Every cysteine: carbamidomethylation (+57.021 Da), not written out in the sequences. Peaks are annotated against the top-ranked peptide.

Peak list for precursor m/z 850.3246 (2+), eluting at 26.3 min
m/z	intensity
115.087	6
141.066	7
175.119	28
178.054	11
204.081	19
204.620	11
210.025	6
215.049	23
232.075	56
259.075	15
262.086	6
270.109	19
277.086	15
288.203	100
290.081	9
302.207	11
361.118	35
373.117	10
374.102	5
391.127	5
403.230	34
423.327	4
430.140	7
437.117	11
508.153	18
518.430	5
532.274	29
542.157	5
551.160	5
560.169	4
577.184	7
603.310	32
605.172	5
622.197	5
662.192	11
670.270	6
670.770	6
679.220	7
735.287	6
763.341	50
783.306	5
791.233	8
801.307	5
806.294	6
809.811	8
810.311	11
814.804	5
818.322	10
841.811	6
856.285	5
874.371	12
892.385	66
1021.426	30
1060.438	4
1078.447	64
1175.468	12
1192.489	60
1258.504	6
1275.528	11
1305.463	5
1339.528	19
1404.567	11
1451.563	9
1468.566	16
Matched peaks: 175.119 y1, 204.081 a2, 232.075 b2, 259.075 int EM[Oxidation]-H2O, 262.086 int M[Oxidation]N, 277.086 int EM[Oxidation], 288.203 y2, 290.081 int CE, 361.118 b3, 373.117 int EM[Oxidation]N-H2O, 391.127 int EM[Oxidation]N, 403.230 y3, 437.117 int CEM[Oxidation], 508.153 b4, 532.274 y4, 551.160 int CEM[Oxidation]N, 603.310 y5, 605.172 b5-NH3, 622.197 b5, 662.192 b6-NH3, 670.270 y11++, 670.770 y11++ isotope, 679.220 b6, 763.341 y6, 791.233 b7-NH3, 806.294 y13-NH3++, 814.804 y13++, 818.322 precursor-CH4SO++, 841.811 precursor-NH3++, 874.371 y7-H2O, 892.385 y7, 1021.426 y8, 1060.438 y9-H2O, 1078.447 y9, 1175.468 y10-NH3, 1192.489 y10, 1275.528 y11-CH4SO, 1339.528 y11, 1404.567 y12-CH4SO, 1468.566 y12
Putative peptide: ACEM[Oxidation]NGEECAEDLR (99%)
Modifications: oxidation on M4 | Molecular formula: C63H102N20O29S3 | Calculated monoisotopic mass: 1698.6284 Da | Intensity explained: 82% | Bond coverage: 13 of 13 | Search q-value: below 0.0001 | Source protein: DNA-binding protein Ikaros (IKZF1, Q13422) | Protein positions: 70-83 | Measured neutral mass: 1698.635 Da

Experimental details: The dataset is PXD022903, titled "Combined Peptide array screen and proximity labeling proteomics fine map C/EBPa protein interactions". The sample material stems from Homo sapiens. Experimental condition: strain: NB4; material: cells; extract: neutravidin pulldown of biotinylated proteins; method: BioID, label-free DDA, Q Exactive HF-X. Enzyme: trypsin. These are HCD spectra.